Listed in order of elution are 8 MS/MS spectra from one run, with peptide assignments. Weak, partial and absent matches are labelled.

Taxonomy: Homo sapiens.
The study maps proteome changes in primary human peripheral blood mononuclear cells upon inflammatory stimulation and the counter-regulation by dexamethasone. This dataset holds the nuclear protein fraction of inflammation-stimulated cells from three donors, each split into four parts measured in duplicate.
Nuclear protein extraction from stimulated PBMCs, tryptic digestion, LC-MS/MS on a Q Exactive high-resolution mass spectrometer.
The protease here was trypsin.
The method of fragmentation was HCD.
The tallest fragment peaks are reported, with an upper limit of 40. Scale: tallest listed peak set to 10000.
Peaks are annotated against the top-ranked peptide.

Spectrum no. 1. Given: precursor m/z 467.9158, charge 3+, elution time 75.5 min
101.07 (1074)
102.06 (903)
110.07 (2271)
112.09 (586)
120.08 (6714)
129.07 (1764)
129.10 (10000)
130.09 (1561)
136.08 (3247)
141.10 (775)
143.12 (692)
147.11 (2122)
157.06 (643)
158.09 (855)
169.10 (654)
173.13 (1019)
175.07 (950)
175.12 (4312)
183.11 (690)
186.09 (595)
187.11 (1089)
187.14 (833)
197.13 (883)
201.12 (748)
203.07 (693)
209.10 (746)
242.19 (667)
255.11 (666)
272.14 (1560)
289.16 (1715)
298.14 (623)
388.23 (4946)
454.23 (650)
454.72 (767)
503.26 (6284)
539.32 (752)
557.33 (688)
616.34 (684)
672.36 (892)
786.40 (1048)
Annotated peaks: 112.09 is immonium R-NH3, 158.09 is y1-NH3, 175.07 is a2, 175.12 is y1, 203.07 is b2, 272.14 is y2-NH3, 289.16 is y2, 298.14 is b3-H2O, 388.23 is y3, 503.26 is y4, 539.32 is b5-H2O, 557.33 is b5, 616.34 is y5, 672.36 is b6, 786.40 is b7
Match: N(+0.98)SLKIDNLDVNR
Assignment confidence: 99%
PTMs: deamidation on N1 | Formula: C58H100N18O22 | Precursor error: -0.3 ppm | Backbone bonds with an ion: 8 of 11

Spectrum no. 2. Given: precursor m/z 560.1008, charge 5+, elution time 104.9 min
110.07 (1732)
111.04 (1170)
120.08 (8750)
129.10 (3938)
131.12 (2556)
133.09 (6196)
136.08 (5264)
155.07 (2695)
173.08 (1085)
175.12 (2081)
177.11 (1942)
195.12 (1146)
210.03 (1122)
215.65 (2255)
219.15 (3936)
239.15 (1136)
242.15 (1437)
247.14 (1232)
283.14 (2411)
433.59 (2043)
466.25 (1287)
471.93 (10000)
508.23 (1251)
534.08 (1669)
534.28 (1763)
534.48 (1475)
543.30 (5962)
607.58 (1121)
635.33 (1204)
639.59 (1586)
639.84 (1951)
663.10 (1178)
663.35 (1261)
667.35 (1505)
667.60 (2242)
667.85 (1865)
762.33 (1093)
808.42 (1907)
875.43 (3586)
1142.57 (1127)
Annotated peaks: 110.07 is immonium H, 136.08 is immonium Y, 175.12 is y1, 215.65 is y3++, 242.15 is b2, 433.59 is y10+++, 471.93 is y11+++
Match: LQEKEELRELN(+0.98)DRLAHYIDRVR
Assignment confidence: 50%
Close rivals: LQ(+0.98)EKEELRELNDRLAHYIDRVR (5%)

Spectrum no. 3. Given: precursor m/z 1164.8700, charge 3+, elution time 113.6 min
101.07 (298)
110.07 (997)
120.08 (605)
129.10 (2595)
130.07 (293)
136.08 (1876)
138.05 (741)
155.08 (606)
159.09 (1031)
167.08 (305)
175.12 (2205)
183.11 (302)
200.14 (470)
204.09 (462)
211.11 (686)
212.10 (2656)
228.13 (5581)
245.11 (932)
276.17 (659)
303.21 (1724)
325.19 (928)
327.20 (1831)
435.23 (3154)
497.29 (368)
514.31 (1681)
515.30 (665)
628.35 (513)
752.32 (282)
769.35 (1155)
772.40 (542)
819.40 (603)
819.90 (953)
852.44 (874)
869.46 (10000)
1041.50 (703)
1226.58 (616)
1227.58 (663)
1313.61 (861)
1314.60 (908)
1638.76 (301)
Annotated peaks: 101.07 is immonium Q, 120.08 is immonium F, 136.08 is immonium Y, 155.08 is internal PG, 159.09 is immonium W, 175.12 is y1, 200.14 is a2, 211.11 is b2-NH3, 212.10 is internal NP, 228.13 is b2, 276.17 is internal FK, 303.21 is y2, 327.20 is b3, 435.23 is y8++, 514.31 is y4, 628.35 is y5, 772.40 is y7, 819.90 is y16++, 852.44 is y8-NH3, 869.46 is y8, 1041.50 is y10, 1226.58 is y12, 1227.58 is y12 isotope, 1313.61 is y13, 1314.60 is y13 isotope, 1638.76 is y16
Match: LNVFKNDQDTWDYTNPN(+0.98)LSGQGDPGSNPNKR
Assignment confidence: 50%
Close rivals: LNVFKNDQDTWDYTNPNLSGQ(+0.98)GDPGSNPNKR (15%); LNVFKN(+0.98)DQDTWDYTNPNLSGQGDPGSNPNKR (10%); LNVFKNDQ(+0.98)DTWDYTNPNLSGQGDPGSNPNKR (5%)

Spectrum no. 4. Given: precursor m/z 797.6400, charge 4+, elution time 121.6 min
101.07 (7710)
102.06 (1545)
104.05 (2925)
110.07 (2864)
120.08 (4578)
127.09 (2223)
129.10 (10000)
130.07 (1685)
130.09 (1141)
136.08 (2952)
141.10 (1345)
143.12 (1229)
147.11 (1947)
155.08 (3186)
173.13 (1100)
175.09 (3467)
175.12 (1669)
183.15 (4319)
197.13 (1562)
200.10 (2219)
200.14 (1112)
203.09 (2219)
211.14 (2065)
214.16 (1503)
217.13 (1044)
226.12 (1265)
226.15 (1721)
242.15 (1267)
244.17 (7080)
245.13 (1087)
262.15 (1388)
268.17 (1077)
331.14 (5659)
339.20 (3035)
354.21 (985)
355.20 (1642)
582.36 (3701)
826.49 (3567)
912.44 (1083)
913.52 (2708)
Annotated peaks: 101.07 is immonium Q, 102.06 is immonium E, 104.05 is immonium M, 120.08 is immonium F, 127.09 is internal GP-CO, 129.10 is y1-H2O, 130.09 is y1-NH3, 136.08 is immonium Y, 147.11 is y1, 155.08 is internal GP, 175.09 is a2, 183.15 is internal PI-CO, 200.10 is internal AQ, 200.14 is internal AK, 203.09 is b2, 211.14 is internal PI, 214.16 is internal QL-CO, 217.13 is internal PF-CO, 226.12 is internal QP, 226.15 is y2-H2O, 242.15 is internal QL, 244.17 is y2, 245.13 is internal PF, 268.17 is internal LGP, 331.14 is b3, 339.20 is internal PLQ, 354.21 is y3-H2O, 355.20 is y3-NH3, 582.36 is y5, 826.49 is y7, 913.52 is y8
Match: MAQLGPISDAKENPYGEDDNKSPFPLQPK picked at isotope +1
Assignment confidence: 65%
Close rivals: MAQLGPISDAKEN(+0.98)PYGEDDNKSPFPLQPK (15%); MAQLGPISDAKENPYGEDDN(+0.98)KSPFPLQPK (10%)

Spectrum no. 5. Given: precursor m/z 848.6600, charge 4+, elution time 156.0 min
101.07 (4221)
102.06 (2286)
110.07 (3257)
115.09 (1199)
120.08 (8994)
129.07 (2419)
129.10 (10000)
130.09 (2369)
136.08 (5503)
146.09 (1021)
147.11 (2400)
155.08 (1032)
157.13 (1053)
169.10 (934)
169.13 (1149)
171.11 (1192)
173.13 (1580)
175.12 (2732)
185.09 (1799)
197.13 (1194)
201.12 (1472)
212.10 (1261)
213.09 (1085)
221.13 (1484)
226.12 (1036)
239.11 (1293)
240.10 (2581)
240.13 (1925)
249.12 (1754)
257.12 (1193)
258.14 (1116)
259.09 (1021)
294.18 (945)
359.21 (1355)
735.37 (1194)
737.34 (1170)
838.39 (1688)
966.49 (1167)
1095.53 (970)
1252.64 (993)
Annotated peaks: 101.07 is a1, 102.06 is immonium E, 120.08 is immonium F, 129.10 is y1-H2O, 130.09 is y1-NH3, 136.08 is immonium Y, 147.11 is y1, 221.13 is internal FT-CO, 239.11 is b2-H2O, 240.10 is b2-NH3, 249.12 is internal FT, 257.12 is b2, 258.14 is y2-NH3, 259.09 is internal EE, 737.34 is y6, 838.39 is y7, 966.49 is y8, 1095.53 is y9
Match: QQFTEEEIYKDRDSQ(+0.98)ITAIEKTFEDAQK
Assignment confidence: 50%
Close rivals: QQFTEEEIYKDRDSQITAIEKTFEDAQK picked at isotope +1 (5%)

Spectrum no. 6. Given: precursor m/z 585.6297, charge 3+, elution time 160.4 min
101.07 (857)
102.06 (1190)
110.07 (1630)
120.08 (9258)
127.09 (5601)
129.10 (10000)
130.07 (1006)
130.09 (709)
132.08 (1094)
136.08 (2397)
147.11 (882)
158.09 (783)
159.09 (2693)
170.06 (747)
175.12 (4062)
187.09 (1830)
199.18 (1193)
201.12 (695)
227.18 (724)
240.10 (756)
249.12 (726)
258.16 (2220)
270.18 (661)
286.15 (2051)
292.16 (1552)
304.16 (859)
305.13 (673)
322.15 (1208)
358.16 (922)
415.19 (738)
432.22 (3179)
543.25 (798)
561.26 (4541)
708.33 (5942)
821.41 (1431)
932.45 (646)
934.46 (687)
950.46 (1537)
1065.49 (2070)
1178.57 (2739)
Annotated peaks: 101.07 is immonium Q, 102.06 is immonium E, 120.08 is immonium F, 136.08 is immonium Y, 158.09 is y1-NH3, 159.09 is immonium W, 175.12 is y1, 258.16 is a2, 286.15 is b2, 292.16 is internal YK, 304.16 is y2, 358.16 is internal LDE, 415.19 is y3-NH3, 432.22 is y3, 543.25 is y4-H2O, 561.26 is y4, 708.33 is y5, 821.41 is y6, 932.45 is y7-H2O, 934.46 is b7, 950.46 is y7, 1065.49 is y8, 1178.57 is y9
Match: VWYKLDELFEQER
Assignment confidence: 99%
PTMs: none | Formula: C82H119N19O24 | Precursor error: -0.2 ppm | Backbone bonds with an ion: 10 of 12

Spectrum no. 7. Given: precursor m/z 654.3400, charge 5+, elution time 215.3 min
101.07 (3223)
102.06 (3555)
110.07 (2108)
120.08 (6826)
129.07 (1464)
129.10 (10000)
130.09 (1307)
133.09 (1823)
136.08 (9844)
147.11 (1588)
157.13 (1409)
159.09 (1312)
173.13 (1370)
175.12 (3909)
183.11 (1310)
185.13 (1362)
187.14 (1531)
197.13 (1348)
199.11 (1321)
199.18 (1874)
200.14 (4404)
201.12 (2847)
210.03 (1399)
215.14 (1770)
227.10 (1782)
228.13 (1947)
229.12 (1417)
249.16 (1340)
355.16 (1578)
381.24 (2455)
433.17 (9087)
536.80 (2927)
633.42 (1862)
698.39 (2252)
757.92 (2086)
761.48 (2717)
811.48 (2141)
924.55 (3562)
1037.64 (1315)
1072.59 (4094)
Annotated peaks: 101.07 is immonium Q, 102.06 is immonium E, 175.12 is y1, 200.14 is a2, 228.13 is b2, 536.80 is y9++, 757.92 is y13++, 1072.59 is y9
Match: NLEALALDLM(+15.99)EPEQAVDLTLPKVEAMNKR
Assignment confidence: 60%

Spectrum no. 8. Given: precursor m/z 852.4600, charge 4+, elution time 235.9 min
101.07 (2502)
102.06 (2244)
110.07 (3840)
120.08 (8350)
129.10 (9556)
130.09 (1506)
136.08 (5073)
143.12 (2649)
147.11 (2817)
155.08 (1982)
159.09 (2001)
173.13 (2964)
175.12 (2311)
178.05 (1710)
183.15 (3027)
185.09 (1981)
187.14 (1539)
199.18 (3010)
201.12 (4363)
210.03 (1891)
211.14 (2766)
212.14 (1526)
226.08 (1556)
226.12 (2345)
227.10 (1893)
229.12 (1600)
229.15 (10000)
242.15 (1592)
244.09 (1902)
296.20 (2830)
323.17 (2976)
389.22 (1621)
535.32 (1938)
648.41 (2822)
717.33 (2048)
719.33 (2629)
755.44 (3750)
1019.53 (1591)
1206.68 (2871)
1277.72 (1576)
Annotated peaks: 101.07 is immonium Q, 102.06 is immonium E, 110.07 is immonium H, 120.08 is immonium F, 129.10 is y1-H2O, 130.09 is y1-NH3, 147.11 is y1, 173.13 is a2, 201.12 is b2, 296.20 is b3-H2O, 323.17 is internal PPQ, 389.22 is internal IQF, 535.32 is y4, 648.41 is y5, 1206.68 is y11, 1277.72 is y12
Match: LSIMSIENC(+57.02)PLSHLPPQIVAGGPSFIIQFLK
Assignment confidence: 60%